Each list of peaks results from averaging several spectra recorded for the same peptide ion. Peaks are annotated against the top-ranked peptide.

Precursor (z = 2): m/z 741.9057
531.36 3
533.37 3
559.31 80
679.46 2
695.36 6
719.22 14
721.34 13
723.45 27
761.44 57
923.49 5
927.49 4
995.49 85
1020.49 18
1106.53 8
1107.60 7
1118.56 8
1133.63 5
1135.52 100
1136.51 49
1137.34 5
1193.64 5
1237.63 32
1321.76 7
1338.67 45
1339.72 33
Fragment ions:
531.36 a4
559.31 b4
761.44 y6
995.49 y8
1020.49 b8
1106.53 y9-H2O
1118.56 b9-NH3
1135.52 b9
1136.51 b9 isotope
1237.63 y10
Best match: [iTRAQ4plex]-TIEAYNIADGK[iTRAQ4plex] [confident]
Modified residues: an iTRAQ 4-plex tag on the N-terminus and an iTRAQ 4-plex tag on K11
Calculated monoisotopic mass: 1481.7969 Da
Intensity explained: 71%

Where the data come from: Source organism: Arabidopsis thaliana. The method of fragmentation was CID. Expect fragment mass errors of up to 0.5 m/z.